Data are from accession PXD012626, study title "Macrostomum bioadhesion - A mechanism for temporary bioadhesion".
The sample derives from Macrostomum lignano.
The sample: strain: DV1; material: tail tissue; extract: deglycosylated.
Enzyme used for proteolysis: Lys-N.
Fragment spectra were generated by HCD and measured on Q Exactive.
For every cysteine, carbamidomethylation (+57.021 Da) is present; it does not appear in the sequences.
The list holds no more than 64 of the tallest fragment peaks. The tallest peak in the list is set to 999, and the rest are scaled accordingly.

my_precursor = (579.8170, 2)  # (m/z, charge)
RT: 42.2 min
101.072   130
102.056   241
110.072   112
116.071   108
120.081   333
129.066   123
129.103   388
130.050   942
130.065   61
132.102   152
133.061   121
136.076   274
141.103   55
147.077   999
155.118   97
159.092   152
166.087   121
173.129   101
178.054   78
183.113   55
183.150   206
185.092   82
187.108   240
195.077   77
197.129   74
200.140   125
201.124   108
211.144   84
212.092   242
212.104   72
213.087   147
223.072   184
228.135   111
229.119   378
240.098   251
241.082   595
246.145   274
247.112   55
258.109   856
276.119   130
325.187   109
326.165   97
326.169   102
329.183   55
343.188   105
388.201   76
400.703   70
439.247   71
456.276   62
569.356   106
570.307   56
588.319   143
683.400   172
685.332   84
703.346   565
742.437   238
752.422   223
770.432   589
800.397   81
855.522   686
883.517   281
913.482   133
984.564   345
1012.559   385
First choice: KCVSIDPINL
Chance of being right: 99%
Alternative assignments: -
Modified residues: only the fixed ones
Formula: C50H87N13O16S
Theoretical neutral mass: 1157.6114 Da
Mass error: +6.9 ppm
Intensity explained: 15%
Bond coverage: 6 of 9
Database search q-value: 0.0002
Measured neutral mass: 1157.619 Da
Order taken from the database: K1-V3, S4-I5
Marked peaks:
101.072   130 "unknown"
102.056   241 "unknown"
110.072   112 "unknown"
116.071   108 "unknown"
120.081   333 "unknown"
129.066   123 "unknown"
129.103   388 "unknown"
130.050   942 "unknown"
130.065   61 "unknown"
132.102   152 "y1"
133.061   121 "unknown"
136.076   274 "unknown"
141.103   55 "unknown"
147.077   999 "unknown"
155.118   97 "unknown"
159.092   152 "unknown"
166.087   121 "unknown"
173.129   101 "unknown"
178.054   78 "unknown"
183.113   55 "unknown"
183.150   206 "unknown"
185.092   82 "unknown"
187.108   240 "unknown"
195.077   77 "unknown"
197.129   74 "unknown"
200.140   125 "unknown"
201.124   108 "unknown"
211.144   84 "unknown"
212.092   242 "unknown"
212.104   72 "unknown"
213.087   147 "unknown"
223.072   184 "unknown"
228.135   111 "y2-H2O"
229.119   378 "y2-NH3"
240.098   251 "unknown"
241.082   595 "unknown"
246.145   274 "y2"
247.112   55 "unknown"
258.109   856 "unknown"
276.119   130 "unknown"
325.187   109 "unknown"
326.165   97 "unknown"
326.169   102 "unknown"
329.183   55 "unknown"
343.188   105 "unknown"
388.201   76 "b3"
400.703   70 "b7 2+"
439.247   71 "unknown"
456.276   62 "unknown"
569.356   106 "unknown"
570.307   56 "b5-H2O"
588.319   143 "b5"
683.400   172 "unknown"
685.332   84 "b6-H2O"
703.346   565 "b6"
742.437   238 "unknown"
752.422   223 "unknown"
770.432   589 "unknown"
800.397   81 "b7"
855.522   686 "unknown"
883.517   281 "unknown"
913.482   133 "b8"
984.564   345 "unknown"
1012.559   385 "unknown"